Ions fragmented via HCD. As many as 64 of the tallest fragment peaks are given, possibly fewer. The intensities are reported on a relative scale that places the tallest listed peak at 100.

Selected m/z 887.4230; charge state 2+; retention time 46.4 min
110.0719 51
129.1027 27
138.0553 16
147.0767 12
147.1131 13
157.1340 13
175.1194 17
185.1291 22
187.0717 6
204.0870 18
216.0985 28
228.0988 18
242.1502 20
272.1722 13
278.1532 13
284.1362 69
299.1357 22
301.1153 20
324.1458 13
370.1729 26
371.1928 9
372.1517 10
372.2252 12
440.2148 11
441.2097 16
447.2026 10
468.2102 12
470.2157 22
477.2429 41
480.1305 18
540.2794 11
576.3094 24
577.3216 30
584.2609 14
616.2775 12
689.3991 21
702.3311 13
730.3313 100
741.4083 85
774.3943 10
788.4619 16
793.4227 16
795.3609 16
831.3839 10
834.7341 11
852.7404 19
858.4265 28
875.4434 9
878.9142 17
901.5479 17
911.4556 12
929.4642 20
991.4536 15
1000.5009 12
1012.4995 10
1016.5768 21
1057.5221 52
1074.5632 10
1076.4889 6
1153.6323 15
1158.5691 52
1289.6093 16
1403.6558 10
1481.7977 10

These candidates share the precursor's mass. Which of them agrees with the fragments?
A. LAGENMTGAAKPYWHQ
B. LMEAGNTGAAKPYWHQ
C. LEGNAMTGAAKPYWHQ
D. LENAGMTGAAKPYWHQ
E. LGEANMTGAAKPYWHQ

A, namely LAGENMTGAAKPYWHQ.

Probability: 99%
Peak identities: 110.0719 is imm(H), 147.0767 is y1, 157.1340 is a2, 185.1291 is b2, 187.0717 is int. GE, 242.1502 is b3, 284.1362 is y2, 301.1153 is int. GEN, 324.1458 is int. WH, 371.1928 is b4, 372.1517 is int. AGEN, 447.2026 is int. PYW, 468.2102 is b5-NH3, 470.2157 is y3, 584.2609 is int. PYWH, 616.2775 is b6, 702.3311 is y12²⁺, 730.3313 is y5, 795.3609 is y14²⁺, 858.4265 is y6, 878.9142 is precursor-NH3²⁺, 929.4642 is y7, 1000.5009 is y8, 1057.5221 is y9, 1158.5691 is y10, 1289.6093 is y11, 1403.6558 is y12